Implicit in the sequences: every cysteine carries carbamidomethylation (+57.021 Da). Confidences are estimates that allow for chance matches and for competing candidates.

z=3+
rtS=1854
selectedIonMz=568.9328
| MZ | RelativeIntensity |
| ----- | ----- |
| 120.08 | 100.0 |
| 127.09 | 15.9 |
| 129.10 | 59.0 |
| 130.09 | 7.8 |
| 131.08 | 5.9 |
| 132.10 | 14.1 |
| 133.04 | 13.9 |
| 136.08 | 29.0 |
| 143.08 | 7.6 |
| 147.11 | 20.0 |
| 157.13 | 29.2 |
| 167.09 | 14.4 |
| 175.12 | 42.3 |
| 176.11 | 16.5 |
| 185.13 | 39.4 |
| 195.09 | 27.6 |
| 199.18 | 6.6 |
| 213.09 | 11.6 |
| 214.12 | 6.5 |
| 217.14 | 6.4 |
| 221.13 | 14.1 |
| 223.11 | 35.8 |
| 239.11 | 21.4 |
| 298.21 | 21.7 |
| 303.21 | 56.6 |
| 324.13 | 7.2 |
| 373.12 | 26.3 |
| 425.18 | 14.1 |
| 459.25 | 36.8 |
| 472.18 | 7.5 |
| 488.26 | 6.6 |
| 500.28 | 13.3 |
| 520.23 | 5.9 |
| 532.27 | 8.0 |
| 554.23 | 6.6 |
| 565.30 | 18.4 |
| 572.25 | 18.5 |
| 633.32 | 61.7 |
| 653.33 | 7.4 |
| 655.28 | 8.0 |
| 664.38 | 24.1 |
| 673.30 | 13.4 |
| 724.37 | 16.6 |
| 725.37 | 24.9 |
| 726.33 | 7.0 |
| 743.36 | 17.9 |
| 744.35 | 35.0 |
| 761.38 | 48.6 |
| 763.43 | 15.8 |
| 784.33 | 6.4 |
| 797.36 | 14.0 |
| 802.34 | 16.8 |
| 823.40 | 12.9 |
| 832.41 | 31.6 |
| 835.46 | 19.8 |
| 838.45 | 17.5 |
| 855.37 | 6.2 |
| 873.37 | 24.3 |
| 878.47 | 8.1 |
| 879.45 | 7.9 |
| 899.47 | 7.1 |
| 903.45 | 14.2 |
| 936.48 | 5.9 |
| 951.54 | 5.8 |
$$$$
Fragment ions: 132.10 y(1); 532.27 y(4); 633.32 y(5); 761.38 y(6); 832.41 y(7); 903.45 y(8); 572.25 b(5); 673.30 b(6); 802.34 b(7); 873.37 b(8); 743.36 y(6)-H2O; 744.35 y(6)-NH3; 554.23 b(5)-H2O; 655.28 b(6)-H2O; 784.33 b(7)-H2O; 855.37 b(8)-H2O; 221.13 a(2); 324.13 int GHE; 425.18 int TGHE; 120.08 imm. F
Shortlist:
1. FTGHETEAAQTRDEL	near certain
Modifications: none | Formula: C71H109N21O28 | Backbone bonds with an ion: 8 of 14

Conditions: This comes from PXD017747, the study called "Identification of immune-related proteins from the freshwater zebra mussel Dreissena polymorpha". This sample is of Dreissena polymorpha origin. Protease for the digest: trypsin. MS used: Q Exactive HF.